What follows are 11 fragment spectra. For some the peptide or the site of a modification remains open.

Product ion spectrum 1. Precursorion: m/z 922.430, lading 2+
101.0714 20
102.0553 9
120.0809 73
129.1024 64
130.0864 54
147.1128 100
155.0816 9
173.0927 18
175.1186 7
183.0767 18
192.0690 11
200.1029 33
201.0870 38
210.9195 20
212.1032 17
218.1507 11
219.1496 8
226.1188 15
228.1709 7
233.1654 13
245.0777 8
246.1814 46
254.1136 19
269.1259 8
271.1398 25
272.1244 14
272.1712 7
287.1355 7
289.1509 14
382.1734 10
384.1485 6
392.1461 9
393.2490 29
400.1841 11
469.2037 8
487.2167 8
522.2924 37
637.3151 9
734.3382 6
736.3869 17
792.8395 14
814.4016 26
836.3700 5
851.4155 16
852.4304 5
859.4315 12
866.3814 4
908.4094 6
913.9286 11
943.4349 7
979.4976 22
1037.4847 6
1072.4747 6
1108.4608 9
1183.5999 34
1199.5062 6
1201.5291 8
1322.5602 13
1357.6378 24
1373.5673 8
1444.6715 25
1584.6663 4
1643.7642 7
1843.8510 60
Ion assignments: {"147.1128": "y1", "246.1814": "y2", "393.2490": "y3", "522.2924": "y4", "637.3151": "y5", "736.3869": "y6", "851.4155": "y7", "979.4976": "y8", "1183.5999": "y10", "1357.6378": "y11", "1444.6715": "y12", "1643.7642": "y14", "201.0870": "b2", "272.1244": "b3", "400.1841": "b4", "487.2167": "b5", "1108.4608": "b10", "1322.5602": "b12", "129.1024": "y1-H2O", "130.0864": "y1-NH3", "228.1709": "y2-H2O", "183.0767": "b2-H2O", "254.1136": "b3-H2O", "382.1734": "b4-H2O", "469.2037": "b5-H2O", "102.0553": "a1", "173.0927": "a2", "913.9286": "prec-NH3++", "1843.8510": "prec", "200.1029": "int. AQ", "245.0777": "int. DE", "269.1259": "int. AQS-H2O", "271.1398": "int. AAQ", "287.1355": "int. AQS", "392.1461": "int. DEF", "101.0714": "imm. Q", "120.0809": "imm. F"}
Matches: {"EAAQSC[+71.0371]GFKDVDEFVK": "90%"}
Precursor neutral mass: 1842.845 Da

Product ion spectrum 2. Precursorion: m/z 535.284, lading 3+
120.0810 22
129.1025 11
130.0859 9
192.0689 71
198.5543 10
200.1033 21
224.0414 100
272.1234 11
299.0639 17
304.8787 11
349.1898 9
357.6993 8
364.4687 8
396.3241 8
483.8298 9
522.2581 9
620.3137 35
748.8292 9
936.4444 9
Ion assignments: {"349.1898": "y3", "620.3137": "y6", "200.1033": "b2", "129.1025": "y1-H2O", "130.0859": "y1-NH3"}
Matches: {"AQLATITDGIGVDAMK": "60%"}
Precursor neutral mass: 1602.830 Da

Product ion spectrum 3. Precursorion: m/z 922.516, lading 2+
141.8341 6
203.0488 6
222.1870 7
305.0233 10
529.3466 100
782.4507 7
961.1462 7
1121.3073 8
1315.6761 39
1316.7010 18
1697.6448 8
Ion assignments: {"529.3466": "y4", "1315.6761": "b11"}
Matches: {"IC[+71.0371]PSITQRMLTLQLR": "60%"}
Precursor neutral mass: 1843.017 Da

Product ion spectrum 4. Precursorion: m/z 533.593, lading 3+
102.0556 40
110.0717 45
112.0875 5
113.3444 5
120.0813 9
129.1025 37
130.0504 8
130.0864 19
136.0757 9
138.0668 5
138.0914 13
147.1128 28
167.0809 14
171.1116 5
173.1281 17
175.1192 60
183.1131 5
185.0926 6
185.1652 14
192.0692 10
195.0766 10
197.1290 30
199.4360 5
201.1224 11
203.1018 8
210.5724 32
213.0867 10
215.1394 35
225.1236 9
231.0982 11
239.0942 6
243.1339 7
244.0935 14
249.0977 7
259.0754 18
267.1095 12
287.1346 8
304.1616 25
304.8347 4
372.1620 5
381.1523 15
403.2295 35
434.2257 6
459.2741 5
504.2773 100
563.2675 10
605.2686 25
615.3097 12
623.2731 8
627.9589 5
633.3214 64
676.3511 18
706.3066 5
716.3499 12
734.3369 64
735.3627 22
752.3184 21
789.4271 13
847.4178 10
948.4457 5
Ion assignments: {"175.1192": "y1", "304.1616": "y2", "403.2295": "y3", "504.2773": "y4", "633.3214": "y5", "735.3627": "y12++", "243.1339": "b2", "623.2731": "b5", "752.3184": "b6", "287.1346": "y2-NH3", "615.3097": "y5-H2O", "716.3499": "y6-H2O", "225.1236": "b2-H2O", "605.2686": "b5-H2O", "948.4457": "b8-H2O", "102.0556": "a1", "215.1394": "a2", "173.1281": "int. TV-CO", "183.1131": "int. TV-H2O", "201.1224": "int. TV", "203.1018": "int. TE-CO", "213.0867": "int. TE-H2O", "231.0982": "int. TE", "244.0935": "int. NE", "249.0977": "int. EH-H2O", "267.1095": "int. EH", "381.1523": "int. EHN", "110.0717": "imm. H", "112.0875": "imm. R-NH3"}
Matches: {"ELEHNELTETVER": "99%"}
Molecular formula: C66H107N19O27
Bonds covered: 9 of 12
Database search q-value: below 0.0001
Precursor neutral mass: 1597.757 Da

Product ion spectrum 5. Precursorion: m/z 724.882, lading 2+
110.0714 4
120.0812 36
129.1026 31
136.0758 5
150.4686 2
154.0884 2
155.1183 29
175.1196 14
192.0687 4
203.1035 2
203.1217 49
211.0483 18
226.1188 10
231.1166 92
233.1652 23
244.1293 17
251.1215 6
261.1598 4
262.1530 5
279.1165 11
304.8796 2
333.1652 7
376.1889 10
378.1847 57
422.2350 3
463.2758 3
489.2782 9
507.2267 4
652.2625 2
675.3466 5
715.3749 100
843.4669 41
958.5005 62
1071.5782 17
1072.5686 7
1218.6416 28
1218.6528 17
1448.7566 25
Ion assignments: {"175.1196": "y1", "262.1530": "y2", "489.2782": "y4", "715.3749": "y6", "843.4669": "y7", "422.2350": "y7++", "958.5005": "y8", "1071.5782": "y9", "1218.6528": "y10", "675.3466": "y11++", "231.1166": "b2", "378.1847": "b3", "203.1217": "a2", "1448.7566": "prec", "233.1652": "int. FI-CO", "244.1293": "int. DK", "251.1215": "int. MF-CO", "261.1598": "int. FI", "279.1165": "int. MF", "376.1889": "int. FID", "507.2267": "int. MFID", "120.0812": "imm. F"}
Matches: {"VMFIDKPENLSR": "99%"}
Molecular formula: C64H105N17O19S
Bonds covered: 9 of 11
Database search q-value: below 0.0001
Precursor neutral mass: 1447.749 Da

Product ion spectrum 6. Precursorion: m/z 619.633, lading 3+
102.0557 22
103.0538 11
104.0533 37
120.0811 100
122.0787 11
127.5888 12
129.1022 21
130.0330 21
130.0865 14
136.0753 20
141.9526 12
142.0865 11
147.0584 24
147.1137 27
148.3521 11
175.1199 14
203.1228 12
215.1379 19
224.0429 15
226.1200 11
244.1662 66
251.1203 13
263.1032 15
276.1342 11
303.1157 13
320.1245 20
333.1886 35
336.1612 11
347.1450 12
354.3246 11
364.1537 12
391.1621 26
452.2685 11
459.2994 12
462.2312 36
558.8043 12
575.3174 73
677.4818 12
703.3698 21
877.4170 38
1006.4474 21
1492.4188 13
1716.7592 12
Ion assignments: {"175.1199": "y1", "333.1886": "y3", "462.2312": "y4", "575.3174": "y5", "703.3698": "y6", "877.4170": "y7", "1006.4474": "y8", "276.1342": "b2", "391.1621": "b3", "215.1379": "int. TL", "263.1032": "int. DF", "364.1537": "int. DFT", "102.0557": "imm. E", "120.0811": "imm. F"}
Matches: {"FQDFTLVEC[+71.0371]QLETGR": "90%"}
Precursor neutral mass: 1855.877 Da

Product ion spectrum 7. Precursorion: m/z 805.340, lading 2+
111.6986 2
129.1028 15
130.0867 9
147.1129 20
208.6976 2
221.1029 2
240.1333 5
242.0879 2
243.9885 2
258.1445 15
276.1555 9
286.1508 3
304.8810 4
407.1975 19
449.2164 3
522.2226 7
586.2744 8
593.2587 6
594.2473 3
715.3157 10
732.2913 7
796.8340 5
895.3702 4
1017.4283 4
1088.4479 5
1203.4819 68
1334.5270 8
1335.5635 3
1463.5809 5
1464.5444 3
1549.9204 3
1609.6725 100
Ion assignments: {"147.1129": "y1", "276.1555": "y2", "407.1975": "y3", "522.2226": "y4", "593.2587": "y5", "895.3702": "y7", "286.1508": "b2", "449.2164": "b3", "586.2744": "b4", "715.3157": "b5", "1017.4283": "b7", "1088.4479": "b8", "1203.4819": "b9", "1334.5270": "b10", "1463.5809": "b11", "732.2913": "b11++", "129.1028": "y1-H2O", "130.0867": "y1-NH3", "258.1445": "y2-H2O", "796.8340": "prec-NH3++", "1609.6725": "prec"}
Matches: {"REYHEC[+71.0371]QADMEK": "90%"}
Precursor neutral mass: 1608.665 Da

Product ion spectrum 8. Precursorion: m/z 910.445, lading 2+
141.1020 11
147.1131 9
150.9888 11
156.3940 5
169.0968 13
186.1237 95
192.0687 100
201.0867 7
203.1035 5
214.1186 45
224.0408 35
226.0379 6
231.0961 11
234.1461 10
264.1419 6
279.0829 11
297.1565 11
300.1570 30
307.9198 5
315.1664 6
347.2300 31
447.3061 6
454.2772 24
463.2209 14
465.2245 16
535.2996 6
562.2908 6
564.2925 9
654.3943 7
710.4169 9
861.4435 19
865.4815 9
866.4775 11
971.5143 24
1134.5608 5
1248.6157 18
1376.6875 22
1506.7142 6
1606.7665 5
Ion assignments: {"147.1131": "y1", "454.2772": "y4", "654.3943": "y6", "971.5143": "y9", "1248.6157": "y11", "1376.6875": "y13", "1606.7665": "y15", "214.1186": "b2", "315.1664": "b3", "866.4775": "y8-H2O", "297.1565": "b3-H2O", "186.1237": "a2", "203.1035": "int. TE-CO", "231.0961": "int. TE"}
Matches: {"NVTEGANYSTESIGHIK": "99%"}
Molecular formula: C77H122N22O29
Bonds covered: 8 of 16
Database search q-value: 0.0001
Precursor neutral mass: 1818.875 Da

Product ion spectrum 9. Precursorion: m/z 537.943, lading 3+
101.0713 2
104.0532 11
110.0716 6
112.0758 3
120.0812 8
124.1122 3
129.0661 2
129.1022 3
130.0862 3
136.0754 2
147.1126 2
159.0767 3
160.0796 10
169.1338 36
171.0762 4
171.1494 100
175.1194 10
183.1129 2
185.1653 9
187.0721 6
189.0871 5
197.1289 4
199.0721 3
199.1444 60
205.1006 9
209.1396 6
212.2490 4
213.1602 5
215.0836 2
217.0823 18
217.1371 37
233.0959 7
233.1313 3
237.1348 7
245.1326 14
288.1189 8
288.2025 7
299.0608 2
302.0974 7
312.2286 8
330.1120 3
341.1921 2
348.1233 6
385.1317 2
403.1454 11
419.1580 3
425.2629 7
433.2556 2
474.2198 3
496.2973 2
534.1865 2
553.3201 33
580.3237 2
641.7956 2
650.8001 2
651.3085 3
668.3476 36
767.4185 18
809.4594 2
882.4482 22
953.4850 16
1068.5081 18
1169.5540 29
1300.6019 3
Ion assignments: {"175.1194": "y1", "288.2025": "y2", "425.2629": "y3", "496.2973": "y4", "553.3201": "y5", "668.3476": "y6", "767.4185": "y7", "882.4482": "y8", "953.4850": "y9", "1068.5081": "y10", "1169.5540": "y11", "1300.6019": "y12", "650.8001": "y12++", "199.1444": "b2", "312.2286": "b3", "641.7956": "y12-H2O++", "171.1494": "a2", "101.0713": "int. GA-CO", "129.0661": "int. GA", "159.0767": "int. DA-CO", "185.1653": "int. VI-CO", "187.0721": "int. DA", "189.0871": "int. TD-CO", "199.0721": "int. TD-H2O", "205.1006": "int. MT-CO", "213.1602": "int. VI", "215.0836": "int. MT-H2O", "217.0823": "int. TD", "217.1371": "int. IM-CO", "233.0959": "int. MT", "245.1326": "int. IM", "288.1189": "int. TDA", "302.0974": "int. DAD", "330.1120": "int. MTD-H2O", "348.1233": "int. MTD", "403.1454": "int. TDAD", "419.1580": "int. MTDA", "104.0532": "imm. M", "110.0716": "imm. H"}
Matches: {"VVIMTDADVDGAHIR": "99%"}
Molecular formula: C68H114N20O23S
Bonds covered: 13 of 14
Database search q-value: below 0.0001
Precursor neutral mass: 1610.807 Da

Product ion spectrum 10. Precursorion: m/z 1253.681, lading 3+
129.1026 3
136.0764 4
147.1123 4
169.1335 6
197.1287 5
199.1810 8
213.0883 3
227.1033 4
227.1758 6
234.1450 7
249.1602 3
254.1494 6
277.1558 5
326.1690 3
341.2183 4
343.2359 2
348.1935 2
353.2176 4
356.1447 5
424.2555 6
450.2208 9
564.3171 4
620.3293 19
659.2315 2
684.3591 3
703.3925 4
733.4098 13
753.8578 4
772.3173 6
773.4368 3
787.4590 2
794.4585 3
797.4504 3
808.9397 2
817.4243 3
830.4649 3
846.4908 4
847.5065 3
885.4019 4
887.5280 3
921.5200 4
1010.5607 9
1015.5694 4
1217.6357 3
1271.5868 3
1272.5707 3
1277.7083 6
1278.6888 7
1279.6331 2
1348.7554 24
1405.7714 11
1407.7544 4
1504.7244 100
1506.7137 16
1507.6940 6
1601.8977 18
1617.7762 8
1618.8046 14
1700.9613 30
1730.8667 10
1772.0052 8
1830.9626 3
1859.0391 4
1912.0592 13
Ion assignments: {"147.1123": "y1", "234.1450": "y2", "450.2208": "y4", "620.3293": "y6", "733.4098": "y7", "846.4908": "y8", "1504.7244": "y13", "1617.7762": "y14", "1730.8667": "y15", "227.1758": "b2", "797.4504": "b8", "1010.5607": "b10", "1277.7083": "b13", "1348.7554": "b14", "1405.7714": "b15", "703.3925": "b15++", "1601.8977": "b17", "1700.9613": "b18", "1772.0052": "b19", "1859.0391": "b20", "129.1026": "y1-H2O", "921.5200": "b20-NH3++", "1912.0592": "b21-H2O", "199.1810": "a2", "169.1335": "int. PV-CO", "197.1287": "int. PV", "227.1033": "int. PE", "254.1494": "int. GPV", "341.2183": "int. IAGV", "353.2176": "int. GPVV", "356.1447": "int. PEE", "659.2315": "int. PEEC[+71.0371]E", "772.3173": "int. PEEC[+71.0371]EI"}
Matches: {"LIAGVDEVGRGPLAGPVVASAVILPEEC[+71.0371]EILGLTDSK": "90%"}
Precursor neutral mass: 3758.021 Da

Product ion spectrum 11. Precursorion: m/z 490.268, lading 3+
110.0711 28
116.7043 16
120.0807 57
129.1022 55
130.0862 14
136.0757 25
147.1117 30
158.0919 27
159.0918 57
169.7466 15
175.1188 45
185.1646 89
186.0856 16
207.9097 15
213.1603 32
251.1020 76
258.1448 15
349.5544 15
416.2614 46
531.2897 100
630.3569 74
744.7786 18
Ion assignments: {"175.1188": "y1", "416.2614": "y3", "531.2897": "y4", "630.3569": "y5", "213.1603": "b2", "158.0919": "y1-NH3", "185.1646": "a2", "186.0856": "int. NA", "159.0918": "imm. W"}
Matches: {"IVNATGPWVDQLR": "90%"}
Molecular formula: C66H105N19O19
Bonds covered: 5 of 12
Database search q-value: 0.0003
Precursor neutral mass: 1467.782 Da

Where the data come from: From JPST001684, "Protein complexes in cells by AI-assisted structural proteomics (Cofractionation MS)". The analysed material came from Bacillus subtilis subsp. subtilis str. 168. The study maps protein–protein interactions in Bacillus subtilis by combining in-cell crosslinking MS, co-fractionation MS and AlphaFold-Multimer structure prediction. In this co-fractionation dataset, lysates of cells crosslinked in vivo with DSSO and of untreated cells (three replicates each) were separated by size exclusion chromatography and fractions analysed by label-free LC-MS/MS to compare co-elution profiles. B. subtilis 168 cells crosslinked in cell with DSSO or untreated, lysed, native size-exclusion co-fractionation, trypsin digestion, C18 cleanup; label-free LC-MS/MS on Q Exactive HF with Ultimate 3000, 90 min gradient; MaxQuant peak lists. Proteins were digested with trypsin.